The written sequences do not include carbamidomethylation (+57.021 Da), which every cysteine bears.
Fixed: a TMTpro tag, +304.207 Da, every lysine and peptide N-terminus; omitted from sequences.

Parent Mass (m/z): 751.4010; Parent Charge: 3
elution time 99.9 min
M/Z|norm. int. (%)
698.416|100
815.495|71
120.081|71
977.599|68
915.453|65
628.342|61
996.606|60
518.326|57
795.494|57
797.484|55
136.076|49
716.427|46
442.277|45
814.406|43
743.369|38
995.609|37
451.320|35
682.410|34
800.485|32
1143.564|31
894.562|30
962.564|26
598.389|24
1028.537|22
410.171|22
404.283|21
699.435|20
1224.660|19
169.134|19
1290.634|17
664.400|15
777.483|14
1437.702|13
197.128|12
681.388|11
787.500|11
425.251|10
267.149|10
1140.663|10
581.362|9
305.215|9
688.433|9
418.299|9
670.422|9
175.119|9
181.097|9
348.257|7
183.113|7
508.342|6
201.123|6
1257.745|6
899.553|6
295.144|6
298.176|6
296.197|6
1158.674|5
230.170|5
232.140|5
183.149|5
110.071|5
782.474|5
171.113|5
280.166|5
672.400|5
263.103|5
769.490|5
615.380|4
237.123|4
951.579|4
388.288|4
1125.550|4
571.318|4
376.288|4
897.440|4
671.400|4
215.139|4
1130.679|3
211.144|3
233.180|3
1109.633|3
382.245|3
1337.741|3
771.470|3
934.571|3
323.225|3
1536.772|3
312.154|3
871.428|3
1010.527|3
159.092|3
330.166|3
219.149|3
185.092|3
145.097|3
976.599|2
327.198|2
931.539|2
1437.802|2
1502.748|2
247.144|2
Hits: {"VNPTVFFDITADGEPLGR": "99%"}
Elemental formula: C96[13C]7H159N23[15N]2O31
Calculated monoisotopic mass: 2251.1809 Da
Error: +0.1 ppm
Explained intensity: 60%
Bond coverage: 16 of 17
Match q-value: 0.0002
Neutral mass: 2251.181 Da
Fragment annotation: Imm-F = 120.08; internal LG = 171.11; y1 = 175.12; internal TV-18 = 183.11; internal PL-28 = 183.15; internal IT-18 = 197.13; internal TV = 201.12; internal PL = 211.14; internal IT = 215.14; internal VF-28 = 219.15; y2 = 232.14; internal VF = 247.14; internal FD = 263.10; internal FF-28 = 267.15; internal PTV-18 = 280.17; internal FF = 295.14; internal PTV = 298.18; intact tag = 305.22; internal DIT-18 = 312.15; internal DIT = 330.17; a1 = 376.29; b1 = 404.28; internal FFD = 410.17; y4-17 = 425.25; y4 = 442.28; b2 = 518.33; y5 = 571.32; b3 = 615.38; y6 = 628.34; a4 = 688.43; b4-18 = 698.42; b4 = 716.43; y7 = 743.37; a5 = 787.50; b5-18 = 797.48; y8 = 814.41; b5 = 815.50; y9-18 = 897.44; y9 = 915.45; a6 = 934.57; b6 = 962.56; y10-18 = 1010.53; y10 = 1028.54; b7 = 1109.63; y11-18 = 1125.55; y11 = 1143.56; b8 = 1224.66; y12 = 1290.63; b9 = 1337.74; y13 = 1437.70; y14 = 1536.77
Probably co-isolated: LYTLVTYVPVTTFK/3 at m/z 751.78, with y1 = 451.32; b2 = 581.36; y2 = 598.39; b3 = 682.41; y3 = 699.44; b4 = 795.49; y4 = 800.49; b5 = 894.56; y5 = 899.55; b6 = 995.61; y6 = 996.61; b7 = 1158.67; b8 = 1257.75

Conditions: organism=Rattus norvegicus. Digestion of the proteins employed trypsin. Mass spectrometer used: Q Exactive HF.